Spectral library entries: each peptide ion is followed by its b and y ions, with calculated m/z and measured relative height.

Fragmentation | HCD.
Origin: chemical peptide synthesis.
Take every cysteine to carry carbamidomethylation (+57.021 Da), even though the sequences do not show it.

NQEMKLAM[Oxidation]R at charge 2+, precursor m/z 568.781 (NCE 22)
175.119 17 y_1
243.109 90 b_2
322.154 15 y_2
372.151 76 b_3
393.191 56 y_3
447.730 27 y_7(2+)
503.192 32 b_4
506.276 76 y_4
511.760 47 y_8(2+)
631.287 14 b_5
634.370 42 y_5
744.371 17 b_6
765.411 67 y_6
894.454 100 y_7
962.443 14 b_8

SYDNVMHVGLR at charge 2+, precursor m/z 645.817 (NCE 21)
175.119 16 y_1
251.103 15 b_2
345.224 37 y_3
366.130 8 b_3
444.293 25 y_4
463.255 33 y_8(2+)
480.173 13 b_4
520.769 59 y_9(2+)
579.241 37 b_5
581.352 48 y_5
602.301 13 y_10(2+)
712.392 100 y_6
811.461 15 y_7
847.340 23 b_7
925.504 14 y_8
946.409 24 b_8
1003.430 7 b_9
1040.531 27 y_9
1116.514 12 b_10

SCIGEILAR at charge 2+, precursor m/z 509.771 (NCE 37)
175.119 21 y_1
246.156 8 y_2
248.070 64 b_2
301.187 1 y_5(2+)
359.240 9 y_3
361.154 1 b_3
386.240 1 y_7(2+)
418.175 1 b_4
472.324 24 y_4
547.218 1 b_5
601.367 10 y_5
658.388 100 y_6
771.472 58 y_7
931.503 1 y_8

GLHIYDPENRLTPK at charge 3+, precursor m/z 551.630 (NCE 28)
147.113 2 y_1
171.113 1 b_2
244.166 12 y_2
308.172 23 b_3
345.213 1 y_3
364.724 7 y_6(2+)
398.703 1 b_7(2+)
421.256 9 b_4
477.772 100 y_8(2+)
535.285 3 y_9(2+)
584.319 2 b_5
598.296 1 b_10(2+)
616.817 17 y_10(2+)
654.838 2 b_11(2+)
673.359 20 y_11(2+)
699.346 26 b_6
705.362 10 b_12(2+)
728.441 1 y_6
741.889 4 y_12(2+)
925.441 1 b_8
954.537 2 y_8

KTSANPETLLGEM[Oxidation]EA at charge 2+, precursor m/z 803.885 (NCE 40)
219.098 14 y_2
230.150 20 b_2
366.133 97 y_3
388.219 26 b_4
415.206 15 b_8(2+)
502.262 67 b_5
599.315 23 b_6
665.281 13 y_6
728.357 28 b_7
829.405 56 b_8
942.489 100 b_9
1055.573 11 b_10
1112.595 13 b_11

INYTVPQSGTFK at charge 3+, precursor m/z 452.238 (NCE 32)
147.113 57 y_1
228.134 100 b_2
294.181 36 y_2
382.701 36 y_7(2+)
391.198 29 b_3
395.229 19 y_3
452.250 58 y_4
492.245 24 b_4
539.282 71 y_5
591.314 19 b_5
621.312 15 y_11(2+)
667.341 12 y_6

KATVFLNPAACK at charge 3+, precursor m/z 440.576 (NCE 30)
147.113 7 y_1
200.139 5 b_2
273.639 49 y_5(2+)
301.187 3 b_3
307.143 22 y_2
330.660 1 y_6(2+)
330.708 1 b_6(2+)
378.181 27 y_3
400.255 18 b_4
449.218 29 y_4
546.270 100 y_5
660.313 7 y_6
660.408 22 b_6
773.397 1 y_7
774.451 6 b_7

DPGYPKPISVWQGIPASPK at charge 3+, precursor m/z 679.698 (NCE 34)
147.113 7 y_1
213.087 22 b_2
244.166 45 y_2
250.147 10 y_5(2+)
270.108 44 b_3
331.198 21 y_3
378.190 1 b_7(2+)
399.229 1 y_8(2+)
402.235 4 y_4
433.172 17 b_4
434.732 1 b_8(2+)
478.248 3 b_9(2+)
492.269 2 y_9(2+)
499.287 100 y_5
527.782 2 b_10(2+)
530.225 2 b_5
612.372 8 y_6
620.822 1 b_11(2+)
658.320 2 b_6
669.393 60 y_7
684.851 1 b_12(2+)
690.388 3 y_13(2+)
713.362 2 b_13(2+)
754.435 2 y_14(2+)
797.452 20 y_8
802.962 3 y_15(2+)
868.456 2 b_8
884.493 1 y_16(2+)
913.004 1 y_17(2+)
955.488 8 b_9
983.531 13 y_9
1054.557 19 b_10
1082.599 1 y_10
1169.631 3 y_11
1240.636 3 b_11
1379.768 4 y_13
1425.716 1 b_13

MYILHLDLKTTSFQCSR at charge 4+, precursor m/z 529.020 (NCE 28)
175.119 6 y_1
262.151 3 y_2
295.111 10 b_2
349.158 2 y_5(2+)
422.182 20 y_3
500.270 3 b_8(2+)
531.600 22 y_13(3+)
550.240 17 y_4
569.294 21 y_14(3+)
606.989 59 y_15(3+)
661.344 100 y_16(3+)
671.825 7 y_11(2+)
708.881 5 b_12(2+)
728.367 14 y_12(2+)
784.341 6 y_6
796.896 15 y_13(2+)
853.438 13 y_14(2+)
986.436 6 y_8